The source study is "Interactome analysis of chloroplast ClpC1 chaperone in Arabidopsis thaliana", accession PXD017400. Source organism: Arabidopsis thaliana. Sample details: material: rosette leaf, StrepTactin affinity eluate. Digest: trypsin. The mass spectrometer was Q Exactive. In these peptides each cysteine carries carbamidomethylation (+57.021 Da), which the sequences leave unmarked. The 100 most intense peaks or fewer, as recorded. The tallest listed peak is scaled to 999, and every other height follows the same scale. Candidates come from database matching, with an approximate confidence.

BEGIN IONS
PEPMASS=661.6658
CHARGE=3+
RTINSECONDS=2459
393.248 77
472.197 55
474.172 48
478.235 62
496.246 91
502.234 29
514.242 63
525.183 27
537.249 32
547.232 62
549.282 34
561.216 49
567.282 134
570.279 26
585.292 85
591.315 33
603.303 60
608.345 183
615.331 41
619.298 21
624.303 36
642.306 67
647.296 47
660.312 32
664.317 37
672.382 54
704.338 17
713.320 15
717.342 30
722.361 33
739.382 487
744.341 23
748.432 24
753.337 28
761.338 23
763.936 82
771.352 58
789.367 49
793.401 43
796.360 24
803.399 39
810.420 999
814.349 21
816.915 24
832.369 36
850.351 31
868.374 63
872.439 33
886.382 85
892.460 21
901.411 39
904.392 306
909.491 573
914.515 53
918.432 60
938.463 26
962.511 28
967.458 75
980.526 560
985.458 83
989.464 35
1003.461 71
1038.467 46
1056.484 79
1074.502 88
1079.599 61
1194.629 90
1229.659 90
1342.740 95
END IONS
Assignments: 393.248 = y_3 | 585.292 = b_6-H2O | 591.315 = y_5-NH3 | 603.303 = b_6 | 608.345 = y_5 | 642.306 = b_7-H2O | 722.361 = y_6-NH3 | 739.382 = y_6 | 771.352 = b_8-H2O | 789.367 = b_8 | 793.401 = y_7-NH3 | 810.420 = y_7 | 886.382 = b_9-H2O | 892.460 = y_8-NH3 | 904.392 = b_9 | 909.491 = y_8 | 962.511 = y_9-H2O | 980.526 = y_9 | 985.458 = b_10-H2O | 1003.461 = b_10 | 1056.484 = b_11-H2O | 1074.502 = b_11 | 1079.599 = y_10 | 1194.629 = y_11
Shortlist:
  ELTSTAGEDVAVAMNTFVK (99%)
PTMs: none | Error: +4.5 ppm | Matched intensity: 68% | Cleavages seen: 9 of 18 | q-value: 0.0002 | Residues whose order the peaks leave open: E1-A6, G7-E8, N15-T16, F17-K19